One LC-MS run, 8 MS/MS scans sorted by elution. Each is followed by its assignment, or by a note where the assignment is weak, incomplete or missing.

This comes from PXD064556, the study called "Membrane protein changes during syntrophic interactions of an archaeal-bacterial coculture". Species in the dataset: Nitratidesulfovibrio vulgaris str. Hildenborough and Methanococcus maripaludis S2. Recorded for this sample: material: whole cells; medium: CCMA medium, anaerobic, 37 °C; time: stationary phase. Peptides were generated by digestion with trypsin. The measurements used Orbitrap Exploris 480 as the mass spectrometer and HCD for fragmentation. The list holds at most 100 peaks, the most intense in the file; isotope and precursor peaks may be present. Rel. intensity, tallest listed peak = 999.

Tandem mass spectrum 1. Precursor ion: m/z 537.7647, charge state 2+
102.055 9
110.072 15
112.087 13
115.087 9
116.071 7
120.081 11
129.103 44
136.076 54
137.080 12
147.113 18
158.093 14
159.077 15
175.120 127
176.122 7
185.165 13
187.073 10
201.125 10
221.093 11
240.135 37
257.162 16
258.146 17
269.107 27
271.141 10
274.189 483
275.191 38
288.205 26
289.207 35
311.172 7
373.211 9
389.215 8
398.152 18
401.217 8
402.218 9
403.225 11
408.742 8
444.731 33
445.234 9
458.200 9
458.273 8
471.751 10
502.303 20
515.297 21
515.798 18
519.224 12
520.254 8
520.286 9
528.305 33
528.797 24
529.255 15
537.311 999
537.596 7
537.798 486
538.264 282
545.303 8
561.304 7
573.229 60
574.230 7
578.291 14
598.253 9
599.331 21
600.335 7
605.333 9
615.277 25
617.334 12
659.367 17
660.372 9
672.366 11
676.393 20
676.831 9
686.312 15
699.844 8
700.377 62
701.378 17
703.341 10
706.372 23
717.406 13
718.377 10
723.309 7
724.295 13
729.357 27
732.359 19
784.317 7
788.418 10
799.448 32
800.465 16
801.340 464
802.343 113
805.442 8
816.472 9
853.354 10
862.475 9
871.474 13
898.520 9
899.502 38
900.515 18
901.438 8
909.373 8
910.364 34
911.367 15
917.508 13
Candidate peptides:
1. ADRN(+0.98)DIDVR	99%
Share of listed intensity explained: 34%
Interpreted peaks: 175.120 [y1] | 274.189 [y2] | 389.215 [y3] | 502.303 [y4] | 617.334 [y5] | 732.359 [y6] | 444.731 [y7(2+)] | 187.073 [b2] | 458.200 [b4] | 573.229 [b5] | 686.312 [b6] | 801.340 [b7] | 158.093 [y1-NH3] | 257.162 [y2-NH3] | 221.093 [b4-NH3(2+)] | 784.317 [b7-NH3] | 159.077 [a2] | 529.255 [prec-NH3(2+)] | 112.087 [R-NH3 immonium] | 176.122 [y1+i] | 275.191 [y2+i] | 445.234 [y7(2+)+i] | 574.230 [b5+i] | 802.343 [b7+i]

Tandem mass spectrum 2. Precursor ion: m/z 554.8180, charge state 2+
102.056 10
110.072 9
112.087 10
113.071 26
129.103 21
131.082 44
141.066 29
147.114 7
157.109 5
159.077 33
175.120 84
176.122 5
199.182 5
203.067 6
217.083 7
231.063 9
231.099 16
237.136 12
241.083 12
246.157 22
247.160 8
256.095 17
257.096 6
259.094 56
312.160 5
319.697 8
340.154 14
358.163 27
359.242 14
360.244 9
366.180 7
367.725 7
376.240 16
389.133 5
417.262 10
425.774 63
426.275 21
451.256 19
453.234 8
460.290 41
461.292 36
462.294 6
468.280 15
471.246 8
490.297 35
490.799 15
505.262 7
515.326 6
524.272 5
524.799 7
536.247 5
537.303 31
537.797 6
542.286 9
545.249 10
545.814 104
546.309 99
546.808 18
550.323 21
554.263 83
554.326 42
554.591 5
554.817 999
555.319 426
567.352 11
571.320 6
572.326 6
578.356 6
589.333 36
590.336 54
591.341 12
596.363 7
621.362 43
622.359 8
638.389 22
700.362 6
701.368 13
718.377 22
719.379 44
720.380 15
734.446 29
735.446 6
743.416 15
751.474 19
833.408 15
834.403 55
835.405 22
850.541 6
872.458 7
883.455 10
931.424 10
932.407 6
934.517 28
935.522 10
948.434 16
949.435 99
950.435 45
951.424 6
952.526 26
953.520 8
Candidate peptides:
1. EEVLAVHRR	99%
Share of listed intensity explained: 67%; Specificity: one end was not made by the enzyme
Interpreted peaks: 175.120 [y1] | 468.280 [y3] | 567.352 [y4] | 638.389 [y5] | 319.697 [y5(2+)] | 751.474 [y6] | 376.240 [y6(2+)] | 850.541 [y7] | 425.774 [y7(2+)] | 490.297 [y8(2+)] | 259.094 [b2] | 358.163 [b3] | 471.246 [b4] | 542.286 [b5] | 934.517 [b8] | 157.109 [y1-H2O] | 451.256 [y3-NH3] | 550.323 [y4-NH3] | 621.362 [y5-NH3] | 734.446 [y6-NH3] | 367.725 [y6-NH3(2+)] | 417.262 [y7-NH3(2+)] | 241.083 [b2-H2O] | 340.154 [b3-H2O] | 453.234 [b4-H2O] | 524.272 [b5-H2O] | 102.056 [a1] | 231.099 [a2] | 545.814 [prec-H2O(2+)] | 546.309 [prec-NH3(2+)] | 554.817 [prec(2+)] | 237.136 [int(VH)] | 110.072 [H immonium] | 112.087 [R-NH3 immonium] | 176.122 [y1+i] | 426.275 [y7(2+)+i] | 490.799 [y8(2+)+i] | 546.808 [prec-NH3(2+)+i] | 555.319 [prec(2+)+i] | 735.446 [y6-NH3+i] | 935.522 [b8+i]

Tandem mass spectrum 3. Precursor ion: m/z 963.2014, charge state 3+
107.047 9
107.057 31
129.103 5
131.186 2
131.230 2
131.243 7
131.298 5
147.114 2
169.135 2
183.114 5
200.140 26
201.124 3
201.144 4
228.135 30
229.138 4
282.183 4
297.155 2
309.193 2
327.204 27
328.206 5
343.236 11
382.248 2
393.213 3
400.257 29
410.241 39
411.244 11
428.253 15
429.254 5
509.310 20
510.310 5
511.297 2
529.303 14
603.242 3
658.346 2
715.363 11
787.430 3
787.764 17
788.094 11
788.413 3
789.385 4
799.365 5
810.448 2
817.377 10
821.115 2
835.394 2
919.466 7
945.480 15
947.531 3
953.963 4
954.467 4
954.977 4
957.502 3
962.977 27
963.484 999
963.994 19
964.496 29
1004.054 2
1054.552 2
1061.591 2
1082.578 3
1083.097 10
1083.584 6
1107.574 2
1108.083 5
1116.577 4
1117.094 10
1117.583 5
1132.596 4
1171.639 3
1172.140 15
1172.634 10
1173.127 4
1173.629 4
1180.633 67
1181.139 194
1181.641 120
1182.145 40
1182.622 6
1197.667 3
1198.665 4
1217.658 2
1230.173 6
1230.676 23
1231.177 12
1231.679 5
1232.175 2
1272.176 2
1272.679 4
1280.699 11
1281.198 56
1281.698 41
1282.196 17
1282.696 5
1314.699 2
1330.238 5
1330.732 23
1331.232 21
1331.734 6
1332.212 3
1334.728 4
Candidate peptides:
1. NLVTVPVGTTLEEAKHHLHQHRIEK selected as M+1	90%
Share of listed intensity explained: 40%
Interpreted peaks: 147.114 [y1] | 947.531 [y7] | 1197.667 [y9] | 1334.728 [y10] | 1082.578 [y18(2+)] | 1180.633 [y20(2+)] | 1230.173 [y21(2+)] | 1280.699 [y22(2+)] | 1330.238 [y23(2+)] | 228.135 [b2] | 327.204 [b3] | 428.253 [b4] | 1171.639 [b21(2+)] | 129.103 [y1-H2O] | 1272.176 [y22-NH3(2+)] | 309.193 [b3-H2O] | 410.241 [b4-H2O] | 509.310 [b5-H2O] | 200.140 [a2] | 400.257 [a4] | 201.144 [a2+i] | 229.138 [b2+i] | 328.206 [b3+i] | 411.244 [b4-H2O+i] | 429.254 [b4+i] | 510.310 [b5-H2O+i] | 1172.140 [b21(2+)+i] | 1172.634 [b21(2+)+2i] | 1173.127 [b21(2+)+3i] | 1181.139 [y20(2+)+i] | 1181.641 [y20(2+)+2i] | 1182.145 [y20(2+)+3i] | 1198.665 [y9+i] | 1230.676 [y21(2+)+i] | 1231.177 [y21(2+)+2i] | 1231.679 [y21(2+)+3i] | 1272.679 [y22-NH3(2+)+i] | 1281.198 [y22(2+)+i] | 1281.698 [y22(2+)+2i] | 1282.196 [y22(2+)+3i] | 1330.732 [y23(2+)+i] | 1331.232 [y23(2+)+2i] | 1331.734 [y23(2+)+3i]

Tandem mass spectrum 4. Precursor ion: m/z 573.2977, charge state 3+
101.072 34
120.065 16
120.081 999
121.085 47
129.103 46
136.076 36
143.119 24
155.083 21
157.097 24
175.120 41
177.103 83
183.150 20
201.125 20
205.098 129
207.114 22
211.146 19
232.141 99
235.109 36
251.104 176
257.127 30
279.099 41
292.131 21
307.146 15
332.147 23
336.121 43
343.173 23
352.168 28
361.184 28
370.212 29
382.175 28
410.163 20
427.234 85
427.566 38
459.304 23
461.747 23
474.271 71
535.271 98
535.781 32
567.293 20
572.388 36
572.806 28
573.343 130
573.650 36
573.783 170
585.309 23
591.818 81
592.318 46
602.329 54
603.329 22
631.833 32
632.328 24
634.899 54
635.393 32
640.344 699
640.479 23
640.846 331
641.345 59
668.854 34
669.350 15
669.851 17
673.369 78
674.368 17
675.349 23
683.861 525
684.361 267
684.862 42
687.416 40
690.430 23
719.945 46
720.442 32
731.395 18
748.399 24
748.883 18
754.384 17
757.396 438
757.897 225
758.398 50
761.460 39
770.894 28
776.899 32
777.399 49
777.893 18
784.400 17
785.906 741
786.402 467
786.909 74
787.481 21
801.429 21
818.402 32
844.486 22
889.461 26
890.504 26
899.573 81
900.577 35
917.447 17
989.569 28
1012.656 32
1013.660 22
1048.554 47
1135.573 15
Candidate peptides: unidentified

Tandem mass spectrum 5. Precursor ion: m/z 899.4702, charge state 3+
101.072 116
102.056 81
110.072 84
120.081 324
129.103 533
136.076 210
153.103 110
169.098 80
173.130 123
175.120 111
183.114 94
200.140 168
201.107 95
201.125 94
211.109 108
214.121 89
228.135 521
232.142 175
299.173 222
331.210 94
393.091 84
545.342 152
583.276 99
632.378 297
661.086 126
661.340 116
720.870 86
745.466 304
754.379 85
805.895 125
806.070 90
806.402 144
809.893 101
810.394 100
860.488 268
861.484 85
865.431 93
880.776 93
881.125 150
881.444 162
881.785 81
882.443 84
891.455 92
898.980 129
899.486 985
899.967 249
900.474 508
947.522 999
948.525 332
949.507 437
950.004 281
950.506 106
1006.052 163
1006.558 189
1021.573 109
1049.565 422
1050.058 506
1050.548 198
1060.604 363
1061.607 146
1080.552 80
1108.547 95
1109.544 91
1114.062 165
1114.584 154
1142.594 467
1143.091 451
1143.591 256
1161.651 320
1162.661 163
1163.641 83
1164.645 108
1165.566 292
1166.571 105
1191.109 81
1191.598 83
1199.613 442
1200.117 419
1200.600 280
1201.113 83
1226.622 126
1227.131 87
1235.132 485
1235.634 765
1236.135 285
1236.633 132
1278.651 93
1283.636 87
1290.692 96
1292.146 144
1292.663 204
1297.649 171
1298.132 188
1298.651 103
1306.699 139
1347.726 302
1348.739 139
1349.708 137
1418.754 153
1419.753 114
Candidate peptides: no confident match

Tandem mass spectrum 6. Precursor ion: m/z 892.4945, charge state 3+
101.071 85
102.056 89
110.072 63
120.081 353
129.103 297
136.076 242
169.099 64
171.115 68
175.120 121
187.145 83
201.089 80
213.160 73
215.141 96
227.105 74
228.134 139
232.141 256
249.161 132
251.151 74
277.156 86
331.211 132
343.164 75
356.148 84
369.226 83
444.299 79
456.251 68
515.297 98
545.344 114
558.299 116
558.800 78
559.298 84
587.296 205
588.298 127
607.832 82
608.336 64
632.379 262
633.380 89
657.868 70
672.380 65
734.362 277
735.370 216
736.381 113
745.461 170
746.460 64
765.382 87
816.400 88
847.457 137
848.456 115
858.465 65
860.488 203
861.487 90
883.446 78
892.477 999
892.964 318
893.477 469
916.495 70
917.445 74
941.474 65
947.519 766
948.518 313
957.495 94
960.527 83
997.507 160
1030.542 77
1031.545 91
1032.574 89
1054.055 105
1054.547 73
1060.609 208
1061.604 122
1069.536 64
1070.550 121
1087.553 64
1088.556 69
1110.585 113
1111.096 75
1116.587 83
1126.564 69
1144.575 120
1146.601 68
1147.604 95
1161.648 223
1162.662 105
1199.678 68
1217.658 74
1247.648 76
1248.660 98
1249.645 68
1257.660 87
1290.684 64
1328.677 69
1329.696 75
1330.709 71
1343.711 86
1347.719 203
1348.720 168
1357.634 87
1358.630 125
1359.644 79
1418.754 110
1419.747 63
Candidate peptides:
1. LHPLAGTPEAQVVLTDALLFPWER selected as M+2	99%
Share of listed intensity explained: 22%
Interpreted peaks: 175.120 [y1] | 587.296 [y4] | 734.362 [y5] | 847.457 [y6] | 960.527 [y7] | 1146.601 [y9] | 1247.648 [y10] | 251.151 [b2] | 916.495 [b9] | 558.299 [b11(2+)] | 607.832 [b12(2+)] | 1343.711 [y11-NH3] | 672.380 [b7-H2O] | 101.071 [Q immonium] | 102.056 [E immonium] | 110.072 [H immonium] | 120.081 [F immonium] | 558.800 [b11(2+)+i] | 559.298 [b11(2+)+2i] | 588.298 [y4+i] | 608.336 [b12(2+)+i] | 735.370 [y5+i] | 848.456 [y6+i] | 1147.604 [y9+i] | 1248.660 [y10+i]

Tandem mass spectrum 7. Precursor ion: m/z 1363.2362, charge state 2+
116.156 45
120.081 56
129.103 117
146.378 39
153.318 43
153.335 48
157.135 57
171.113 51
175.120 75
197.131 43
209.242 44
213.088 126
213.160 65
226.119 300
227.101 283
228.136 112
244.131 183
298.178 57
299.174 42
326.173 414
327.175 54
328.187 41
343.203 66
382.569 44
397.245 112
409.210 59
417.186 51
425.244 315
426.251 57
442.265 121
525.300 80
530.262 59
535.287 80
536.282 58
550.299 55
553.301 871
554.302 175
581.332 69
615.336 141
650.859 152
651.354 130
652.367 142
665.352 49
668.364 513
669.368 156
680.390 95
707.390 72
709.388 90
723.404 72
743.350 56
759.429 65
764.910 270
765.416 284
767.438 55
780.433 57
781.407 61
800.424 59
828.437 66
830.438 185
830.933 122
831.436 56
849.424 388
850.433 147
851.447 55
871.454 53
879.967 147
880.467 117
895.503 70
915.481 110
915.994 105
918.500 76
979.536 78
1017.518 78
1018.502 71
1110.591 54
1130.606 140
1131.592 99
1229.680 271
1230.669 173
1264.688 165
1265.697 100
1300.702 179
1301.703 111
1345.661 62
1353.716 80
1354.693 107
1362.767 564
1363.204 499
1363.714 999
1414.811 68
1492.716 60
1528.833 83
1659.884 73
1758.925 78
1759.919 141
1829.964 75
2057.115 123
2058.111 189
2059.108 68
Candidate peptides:
1. IVEAHGNGAPALVALDMVAAGVPDLVQP selected as M+1	99%
Share of listed intensity explained: 59%
Interpreted peaks: 244.131 [y2] | 343.203 [y3] | 668.364 [y6] | 767.438 [y7] | 895.503 [y9] | 213.160 [b2] | 550.299 [b5] | 849.424 [b9] | 1017.518 [b11] | 1130.606 [b12] | 1229.680 [b13] | 1300.702 [b14] | 650.859 [b14(2+)] | 707.390 [b15(2+)] | 1528.833 [b16] | 764.910 [b16(2+)] | 1659.884 [b17] | 830.438 [b17(2+)] | 1758.925 [b18] | 879.967 [b18(2+)] | 1829.964 [b19] | 915.481 [b19(2+)] | 979.536 [b21(2+)] | 2057.115 [b22] | 226.119 [y2-H2O] | 227.101 [y2-NH3] | 326.173 [y3-NH3] | 553.301 [y5-H2O] | 871.454 [b18-NH3(2+)] | 1353.716 [prec-H2O(2+)] | 171.113 [int(VA)] | 197.131 [int(VP)] | 213.088 [int(PD)] | 228.136 [int(VQ)] | 299.174 [int(VAAG)] | 328.187 [int(DLV)] | 417.186 [int(DMVA)] | 425.244 [int(VPDL)] | 327.175 [y3-NH3+i] | 426.251 [int(VPDL)+i] | 554.302 [y5-H2O+i] | 669.368 [y6+i] | 765.416 [b16(2+)+i] | 830.933 [b17(2+)+i] | 831.436 [b17(2+)+2i] | 850.433 [b9+i] | 880.467 [b18(2+)+i] | 1301.703 [b14+i] | 1759.919 [b18+i] | 2058.111 [b22+i] | 2059.108 [b22+2i]

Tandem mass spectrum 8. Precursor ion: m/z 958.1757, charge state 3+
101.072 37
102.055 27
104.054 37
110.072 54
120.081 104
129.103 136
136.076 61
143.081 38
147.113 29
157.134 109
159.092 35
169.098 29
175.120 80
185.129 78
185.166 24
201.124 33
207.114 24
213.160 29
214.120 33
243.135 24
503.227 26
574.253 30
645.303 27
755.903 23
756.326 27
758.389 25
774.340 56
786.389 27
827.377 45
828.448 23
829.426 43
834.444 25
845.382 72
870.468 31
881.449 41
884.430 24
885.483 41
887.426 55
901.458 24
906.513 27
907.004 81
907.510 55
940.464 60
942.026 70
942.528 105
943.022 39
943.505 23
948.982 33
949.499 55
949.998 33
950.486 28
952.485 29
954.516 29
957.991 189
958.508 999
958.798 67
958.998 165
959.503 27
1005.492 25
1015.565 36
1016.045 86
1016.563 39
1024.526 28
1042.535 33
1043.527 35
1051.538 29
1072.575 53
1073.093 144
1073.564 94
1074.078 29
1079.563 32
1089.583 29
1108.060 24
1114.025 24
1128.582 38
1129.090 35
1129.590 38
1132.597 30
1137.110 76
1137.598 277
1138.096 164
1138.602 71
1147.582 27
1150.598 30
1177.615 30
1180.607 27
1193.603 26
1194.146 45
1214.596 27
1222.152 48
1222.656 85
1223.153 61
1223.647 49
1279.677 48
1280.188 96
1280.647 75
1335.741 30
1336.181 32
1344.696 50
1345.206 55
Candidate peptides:
1. ALEDGIENFAGVVLVISHDRWFLDR selected as M+1	99%
Share of listed intensity explained: 24%
Interpreted peaks: 175.120 [y1] | 1344.696 [y10] | 828.448 [y13(2+)] | 906.513 [y15(2+)] | 942.026 [y16(2+)] | 1015.565 [y17(2+)] | 1072.575 [y18(2+)] | 1137.110 [y19(2+)] | 1222.152 [y21(2+)] | 1279.677 [y22(2+)] | 185.129 [b2] | 1214.596 [y9-NH3] | 1128.582 [y19-NH3(2+)] | 157.134 [a2] | 102.055 [E immonium] | 110.072 [H immonium] | 120.081 [F immonium] | 159.092 [W immonium] | 942.528 [y16(2+)+i] | 943.022 [y16(2+)+2i] | 1129.090 [y19-NH3(2+)+i] | 1129.590 [y19-NH3(2+)+2i] | 1222.656 [y21(2+)+i] | 1223.153 [y21(2+)+2i] | 1223.647 [y21(2+)+3i] | 1280.188 [y22(2+)+i]